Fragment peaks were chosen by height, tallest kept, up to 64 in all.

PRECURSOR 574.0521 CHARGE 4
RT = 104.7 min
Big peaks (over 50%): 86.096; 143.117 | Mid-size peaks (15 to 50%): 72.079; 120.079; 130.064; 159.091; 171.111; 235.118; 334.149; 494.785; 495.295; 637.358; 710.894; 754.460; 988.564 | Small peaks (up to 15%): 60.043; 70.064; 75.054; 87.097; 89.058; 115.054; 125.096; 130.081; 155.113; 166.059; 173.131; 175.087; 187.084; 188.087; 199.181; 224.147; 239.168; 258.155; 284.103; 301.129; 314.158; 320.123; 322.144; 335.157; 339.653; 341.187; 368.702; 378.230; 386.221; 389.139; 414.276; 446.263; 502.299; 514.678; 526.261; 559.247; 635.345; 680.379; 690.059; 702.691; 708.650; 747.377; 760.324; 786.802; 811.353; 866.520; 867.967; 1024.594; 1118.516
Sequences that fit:
* GISDWNSLFWVPHPGGAAILR (0.90)
Calculated monoisotopic mass: 2292.1804 Da; Precursor error: -0.5 ppm; Explained intensity: 55%; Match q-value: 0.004; Specificity: one end was not made by the enzyme; Order not shown by the fragments: G1-I2, S3-W5, N6-S7, W10-V11, P14-R21
Fragment matches:
60.043,imm. S
70.064,imm. P
72.079,imm. V
86.096,imm. L/I
120.079,imm. F
143.117,a2
159.091,imm. W
171.111,b2
235.118,PH internal
301.129,WN internal
446.263,y9^2
494.785,y10^2
559.247,b5
637.358,y12^2
710.894,y13^2
754.460,y8
760.324,b7
867.967,y16^2
988.564,y10

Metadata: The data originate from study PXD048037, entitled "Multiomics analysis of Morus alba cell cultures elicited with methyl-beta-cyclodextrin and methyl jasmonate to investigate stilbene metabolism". Material from Morus alba was analysed. Protease: trypsin. How were the spectra acquired? On 6550 iFunnel Q-TOF LC/MS, using CID.